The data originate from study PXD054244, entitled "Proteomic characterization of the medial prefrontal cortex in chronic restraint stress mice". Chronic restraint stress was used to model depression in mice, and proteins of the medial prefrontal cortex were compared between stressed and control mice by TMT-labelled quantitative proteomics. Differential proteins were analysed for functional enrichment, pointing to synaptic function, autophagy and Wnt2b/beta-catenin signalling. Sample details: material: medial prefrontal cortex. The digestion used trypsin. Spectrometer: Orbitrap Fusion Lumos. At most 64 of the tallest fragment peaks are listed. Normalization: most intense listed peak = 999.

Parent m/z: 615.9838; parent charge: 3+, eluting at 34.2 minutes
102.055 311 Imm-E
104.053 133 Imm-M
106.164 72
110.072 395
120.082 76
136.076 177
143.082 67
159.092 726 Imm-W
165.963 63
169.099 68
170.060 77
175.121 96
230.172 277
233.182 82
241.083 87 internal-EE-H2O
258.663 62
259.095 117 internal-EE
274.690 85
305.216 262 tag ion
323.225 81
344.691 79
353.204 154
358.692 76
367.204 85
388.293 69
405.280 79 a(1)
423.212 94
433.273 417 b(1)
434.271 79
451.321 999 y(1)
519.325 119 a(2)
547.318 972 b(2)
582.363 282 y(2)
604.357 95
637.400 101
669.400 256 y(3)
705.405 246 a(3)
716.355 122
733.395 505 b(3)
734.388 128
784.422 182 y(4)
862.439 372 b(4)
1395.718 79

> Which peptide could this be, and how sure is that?
1. [+304.2071]-QNWEEADSMK[+304.2071] | 0.99

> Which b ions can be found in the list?
b1, b2, b3 and b4.

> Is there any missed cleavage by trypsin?
Missed sites: 0.